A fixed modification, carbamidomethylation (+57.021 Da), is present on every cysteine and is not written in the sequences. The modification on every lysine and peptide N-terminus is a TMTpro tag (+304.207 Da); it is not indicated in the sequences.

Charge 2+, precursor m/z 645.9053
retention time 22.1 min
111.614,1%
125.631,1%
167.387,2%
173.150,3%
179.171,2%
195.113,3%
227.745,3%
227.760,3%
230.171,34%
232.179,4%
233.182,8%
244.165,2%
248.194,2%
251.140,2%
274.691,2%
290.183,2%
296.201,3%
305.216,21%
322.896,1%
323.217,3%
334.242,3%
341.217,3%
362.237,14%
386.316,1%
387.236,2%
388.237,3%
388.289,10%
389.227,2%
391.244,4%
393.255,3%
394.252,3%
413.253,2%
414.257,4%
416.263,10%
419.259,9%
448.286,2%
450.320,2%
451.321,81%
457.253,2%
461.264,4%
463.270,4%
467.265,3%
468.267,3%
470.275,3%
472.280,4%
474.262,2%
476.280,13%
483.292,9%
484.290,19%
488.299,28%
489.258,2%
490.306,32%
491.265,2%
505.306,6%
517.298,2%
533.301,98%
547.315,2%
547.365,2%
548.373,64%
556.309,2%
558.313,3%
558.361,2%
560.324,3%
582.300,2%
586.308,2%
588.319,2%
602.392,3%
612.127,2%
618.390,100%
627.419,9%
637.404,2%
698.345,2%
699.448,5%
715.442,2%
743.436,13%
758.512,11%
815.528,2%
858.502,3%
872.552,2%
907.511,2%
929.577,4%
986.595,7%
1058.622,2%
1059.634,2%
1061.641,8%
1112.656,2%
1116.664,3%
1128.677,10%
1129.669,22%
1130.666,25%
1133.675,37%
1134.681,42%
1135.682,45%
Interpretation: GGGGLPPK [0.99]
Modifications: only the fixed ones
Molecular formula: C46[13C]14H101N11[15N]4O15
Calculated monoisotopic mass: 1289.7953 Da
Error: +0.6 ppm
Share of listed intensity explained: 37%
Cleavages seen: 6 of 7
Identified fragments: {"305.22": "tag ion", "334.24": "a1", "362.24": "b1", "419.26": "b2", "448.29": "a3", "451.32": "y1", "476.28": "b3", "505.31": "a4", "533.30": "b4", "548.37": "y2", "627.42": "y3-H2O", "715.44": "a6", "743.44": "b6", "758.51": "y4", "815.53": "y5", "872.55": "y6", "929.58": "y7"}

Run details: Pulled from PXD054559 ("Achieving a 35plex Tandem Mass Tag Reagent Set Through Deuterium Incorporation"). This one is from Homo sapiens. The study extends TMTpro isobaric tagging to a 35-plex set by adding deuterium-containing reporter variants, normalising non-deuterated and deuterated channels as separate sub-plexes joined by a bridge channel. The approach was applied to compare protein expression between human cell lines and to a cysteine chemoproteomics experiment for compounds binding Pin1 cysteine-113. Conditions of this sample: material: cells. Protease for the digest: trypsin. Fragmentation = HCD.